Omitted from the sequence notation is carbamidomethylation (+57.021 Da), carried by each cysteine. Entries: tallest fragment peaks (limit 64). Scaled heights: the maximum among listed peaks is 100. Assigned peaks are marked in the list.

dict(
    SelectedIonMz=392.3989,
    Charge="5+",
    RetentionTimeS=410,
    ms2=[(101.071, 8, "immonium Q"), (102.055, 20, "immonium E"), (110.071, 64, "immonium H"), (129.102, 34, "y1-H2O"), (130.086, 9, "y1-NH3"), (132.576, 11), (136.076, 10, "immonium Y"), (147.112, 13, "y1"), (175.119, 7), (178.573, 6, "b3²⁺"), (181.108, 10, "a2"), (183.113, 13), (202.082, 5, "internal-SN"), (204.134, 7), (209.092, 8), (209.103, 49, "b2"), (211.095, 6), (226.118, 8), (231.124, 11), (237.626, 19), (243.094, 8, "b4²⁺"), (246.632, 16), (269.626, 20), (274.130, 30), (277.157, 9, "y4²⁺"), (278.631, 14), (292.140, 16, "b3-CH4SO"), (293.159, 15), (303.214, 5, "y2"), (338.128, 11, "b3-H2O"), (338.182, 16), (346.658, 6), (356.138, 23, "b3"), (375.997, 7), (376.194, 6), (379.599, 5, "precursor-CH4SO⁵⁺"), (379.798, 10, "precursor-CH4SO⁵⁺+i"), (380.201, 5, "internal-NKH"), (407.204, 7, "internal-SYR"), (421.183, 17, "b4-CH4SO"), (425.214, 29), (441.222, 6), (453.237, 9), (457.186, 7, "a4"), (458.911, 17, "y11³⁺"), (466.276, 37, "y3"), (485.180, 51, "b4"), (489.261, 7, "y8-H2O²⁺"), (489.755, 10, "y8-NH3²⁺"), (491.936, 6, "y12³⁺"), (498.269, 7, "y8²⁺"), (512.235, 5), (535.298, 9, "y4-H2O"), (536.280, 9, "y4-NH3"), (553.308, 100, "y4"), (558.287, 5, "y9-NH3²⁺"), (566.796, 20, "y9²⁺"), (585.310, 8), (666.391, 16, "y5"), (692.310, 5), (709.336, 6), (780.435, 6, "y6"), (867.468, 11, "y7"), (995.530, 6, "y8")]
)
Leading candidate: HAM[+15.9949]EVNKHQSNISYRK 99%
PTMs: oxidation on M3; Theoretical neutral mass: 1956.9588 Da; Backbone bonds with an ion: 13 of 15; Organism: Homo sapiens; Measured neutral mass: 1956.958 Da

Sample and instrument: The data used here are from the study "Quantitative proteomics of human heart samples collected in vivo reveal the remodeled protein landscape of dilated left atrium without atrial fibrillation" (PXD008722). This sample is of Homo sapiens origin. Proteins were proteolysed with trypsin. Mass spectrometer: Q Exactive. Fragmentation method: HCD.